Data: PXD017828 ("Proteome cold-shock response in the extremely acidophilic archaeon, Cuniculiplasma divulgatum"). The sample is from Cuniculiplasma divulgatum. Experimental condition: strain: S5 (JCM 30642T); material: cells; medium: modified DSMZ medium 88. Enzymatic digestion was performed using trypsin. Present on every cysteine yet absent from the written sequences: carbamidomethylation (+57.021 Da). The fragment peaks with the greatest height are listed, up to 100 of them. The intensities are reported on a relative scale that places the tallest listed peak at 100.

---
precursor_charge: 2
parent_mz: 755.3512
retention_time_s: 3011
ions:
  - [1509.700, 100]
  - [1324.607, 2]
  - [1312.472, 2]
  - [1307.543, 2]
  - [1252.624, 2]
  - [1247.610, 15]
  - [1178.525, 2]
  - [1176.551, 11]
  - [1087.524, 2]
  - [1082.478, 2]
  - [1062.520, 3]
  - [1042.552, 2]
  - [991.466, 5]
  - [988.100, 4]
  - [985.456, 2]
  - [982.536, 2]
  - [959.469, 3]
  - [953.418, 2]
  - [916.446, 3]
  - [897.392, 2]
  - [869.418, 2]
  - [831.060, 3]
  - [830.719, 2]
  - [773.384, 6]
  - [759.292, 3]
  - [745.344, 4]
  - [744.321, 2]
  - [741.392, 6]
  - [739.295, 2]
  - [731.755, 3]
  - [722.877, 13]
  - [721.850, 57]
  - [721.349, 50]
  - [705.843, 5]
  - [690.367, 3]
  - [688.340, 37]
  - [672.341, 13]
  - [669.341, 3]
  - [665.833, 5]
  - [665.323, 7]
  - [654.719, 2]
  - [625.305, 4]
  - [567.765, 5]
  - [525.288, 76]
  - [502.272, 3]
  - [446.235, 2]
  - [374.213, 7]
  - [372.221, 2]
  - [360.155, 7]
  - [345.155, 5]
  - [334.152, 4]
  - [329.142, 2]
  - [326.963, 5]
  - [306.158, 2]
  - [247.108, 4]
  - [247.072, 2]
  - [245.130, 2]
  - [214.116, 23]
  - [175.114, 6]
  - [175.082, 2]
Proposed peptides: {"FWNAGQSCIAAER": "very likely, 90%"}
Theoretical neutral mass: 1508.6830 Da
Mass error: +3.2 ppm
Share of listed intensity explained: 23%
Neutral mass: 1508.688 Da
Residues the ladder does not order: F1-W2, G5-I9, A10-R13
Peaks accounted for: y4 at 446.235, y9 at 991.466, y10 at 1062.520, y11 at 1176.551, b2 at 334.152, y8-H2O at 916.446, a2 at 306.158, p at 1509.700